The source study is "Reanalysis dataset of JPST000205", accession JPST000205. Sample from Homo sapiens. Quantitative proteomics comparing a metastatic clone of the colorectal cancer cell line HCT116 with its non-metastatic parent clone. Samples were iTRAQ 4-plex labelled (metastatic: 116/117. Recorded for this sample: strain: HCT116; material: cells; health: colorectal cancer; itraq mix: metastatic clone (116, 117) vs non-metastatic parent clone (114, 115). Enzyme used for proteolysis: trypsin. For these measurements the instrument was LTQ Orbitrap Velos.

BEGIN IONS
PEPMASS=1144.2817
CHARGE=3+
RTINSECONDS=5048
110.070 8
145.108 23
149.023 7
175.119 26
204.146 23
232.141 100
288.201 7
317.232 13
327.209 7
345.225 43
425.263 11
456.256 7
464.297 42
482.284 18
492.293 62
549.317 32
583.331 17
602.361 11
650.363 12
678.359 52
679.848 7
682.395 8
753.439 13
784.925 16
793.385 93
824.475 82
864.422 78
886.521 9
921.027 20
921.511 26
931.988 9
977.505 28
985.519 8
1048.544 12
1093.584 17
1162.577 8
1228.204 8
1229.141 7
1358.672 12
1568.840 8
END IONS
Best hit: [iTRAQ4plex]-SIFGEDALANVSIEK[iTRAQ4plex]PIHQGPDAAVTGHIR
Reliability: secure
Mods: an iTRAQ 4-plex tag on the N-terminus and an iTRAQ 4-plex tag on K15
Calculated monoisotopic mass: 3429.8248 Da
Error: -0.5 ppm
Intensity explained: 90%
Bond coverage: 22 of 29
Protein match: Coatomer subunit beta (COPB1, P53618)
Location: 899-928
Protein's organism: Homo sapiens
Residues whose order the peaks leave open: V11-E14, P16-I17, H18-Q19, G20-D22
Matched peaks:
m/z 232.14: b1+
m/z 793.39: b6+
m/z 824.48: y8+
m/z 864.42: b7+
m/z 492.29: b3+
m/z 678.36: b5+
m/z 345.23: b2+
m/z 464.30: a3+
m/z 549.32: b4+
m/z 977.51: b8+
m/z 175.12: y1+
m/z 145.11: intact tag
m/z 204.15: a1+
m/z 921.03: y16++
m/z 482.28: y4+
m/z 1093.58: y11+
m/z 583.33: y5+
m/z 784.93: y15++
m/z 317.23: a2+
m/z 753.44: y7+
m/z 650.36: a5+
m/z 1048.54: b9+
m/z 425.26: y3+
m/z 602.36: internal SIEK[iTRAQ4plex]
m/z 682.40: y6+
m/z 110.07: H immonium
m/z 1568.84: y15+
m/z 1162.58: b10+
m/z 288.20: y2+
m/z 679.85: y13++